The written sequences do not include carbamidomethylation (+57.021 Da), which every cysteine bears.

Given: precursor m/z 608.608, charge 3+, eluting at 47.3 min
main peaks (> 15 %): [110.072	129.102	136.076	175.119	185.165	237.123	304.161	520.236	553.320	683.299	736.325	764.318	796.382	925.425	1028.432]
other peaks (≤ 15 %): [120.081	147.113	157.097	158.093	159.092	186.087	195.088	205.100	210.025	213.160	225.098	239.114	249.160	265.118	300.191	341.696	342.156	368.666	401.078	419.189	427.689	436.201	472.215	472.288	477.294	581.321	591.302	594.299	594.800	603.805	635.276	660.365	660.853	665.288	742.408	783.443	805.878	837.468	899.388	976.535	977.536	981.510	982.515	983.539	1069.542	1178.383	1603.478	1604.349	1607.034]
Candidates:
1. TYKGGNDYEIYTDER, 0.99
Chemical formula: C79H114N20O30
Share of listed intensity explained: 53%
Species: Phaffia rhodozyma
Measured neutral mass: 1822.802 Da
Residues the ladder does not order: T1-Y2, K3-D7
What each peak is:
136.076: imm Y
683.299: y5
304.161: y2
520.236: y4
796.382: y6
736.325: b7
175.119: y1
925.425: y7
237.123: a2
1028.432: b9
419.189: y3
265.118: b2
899.388: b8
342.156: y5++
158.093: y1-NH3
665.288: y5-H2O
368.666: b7++

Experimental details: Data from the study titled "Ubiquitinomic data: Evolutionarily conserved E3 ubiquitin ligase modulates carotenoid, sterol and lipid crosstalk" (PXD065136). This sample is of Phaffia rhodozyma origin. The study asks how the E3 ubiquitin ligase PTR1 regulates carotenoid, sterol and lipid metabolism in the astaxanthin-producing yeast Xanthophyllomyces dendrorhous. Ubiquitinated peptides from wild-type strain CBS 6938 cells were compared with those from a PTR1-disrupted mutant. Conditions of this sample: strain: CBS 6938; material: cells; time: 12 h culture; extract: K-ε-GG ubiquitin remnant peptide enrichment. Digested with trypsin. MS/MS on Q Exactive HF-X, fragmentation by HCD.